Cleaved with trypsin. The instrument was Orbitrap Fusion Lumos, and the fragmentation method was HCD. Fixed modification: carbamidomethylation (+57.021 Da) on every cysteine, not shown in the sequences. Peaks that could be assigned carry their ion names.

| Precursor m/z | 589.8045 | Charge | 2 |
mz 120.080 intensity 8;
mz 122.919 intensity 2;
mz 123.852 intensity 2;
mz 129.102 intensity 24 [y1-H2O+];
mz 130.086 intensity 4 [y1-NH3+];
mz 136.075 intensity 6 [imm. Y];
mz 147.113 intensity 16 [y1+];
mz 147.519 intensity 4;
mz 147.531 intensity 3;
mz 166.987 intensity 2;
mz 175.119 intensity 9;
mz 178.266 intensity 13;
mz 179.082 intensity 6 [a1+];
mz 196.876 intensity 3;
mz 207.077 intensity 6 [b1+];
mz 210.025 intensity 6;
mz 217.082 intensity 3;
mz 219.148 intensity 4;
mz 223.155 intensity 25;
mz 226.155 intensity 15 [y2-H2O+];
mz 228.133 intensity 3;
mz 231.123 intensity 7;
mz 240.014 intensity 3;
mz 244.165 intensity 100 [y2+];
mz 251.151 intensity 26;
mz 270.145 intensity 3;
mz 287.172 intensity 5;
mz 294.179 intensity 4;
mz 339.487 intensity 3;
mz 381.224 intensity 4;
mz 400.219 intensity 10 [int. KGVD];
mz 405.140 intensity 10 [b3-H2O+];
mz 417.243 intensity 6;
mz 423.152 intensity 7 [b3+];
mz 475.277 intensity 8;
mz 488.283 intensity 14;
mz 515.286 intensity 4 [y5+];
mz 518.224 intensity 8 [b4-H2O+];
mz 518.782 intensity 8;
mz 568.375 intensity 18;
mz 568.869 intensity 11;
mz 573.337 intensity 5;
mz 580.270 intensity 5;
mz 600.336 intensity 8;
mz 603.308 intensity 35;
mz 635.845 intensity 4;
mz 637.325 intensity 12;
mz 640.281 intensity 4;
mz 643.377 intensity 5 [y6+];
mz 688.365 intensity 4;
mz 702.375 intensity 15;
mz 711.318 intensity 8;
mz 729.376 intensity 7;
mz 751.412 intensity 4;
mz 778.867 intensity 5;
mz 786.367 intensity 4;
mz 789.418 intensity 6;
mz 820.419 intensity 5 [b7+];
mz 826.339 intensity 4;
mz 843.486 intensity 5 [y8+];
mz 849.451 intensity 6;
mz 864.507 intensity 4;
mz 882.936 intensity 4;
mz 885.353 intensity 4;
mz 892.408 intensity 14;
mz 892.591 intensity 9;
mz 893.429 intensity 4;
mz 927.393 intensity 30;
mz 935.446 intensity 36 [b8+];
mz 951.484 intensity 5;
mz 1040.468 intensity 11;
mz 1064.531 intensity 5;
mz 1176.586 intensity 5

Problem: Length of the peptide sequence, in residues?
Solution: 10 residues in total.

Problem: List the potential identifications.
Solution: [+43.0058]-YESLKGVDPK, high, 90%

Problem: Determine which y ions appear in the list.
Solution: y1, y2, y5, y6 and y8.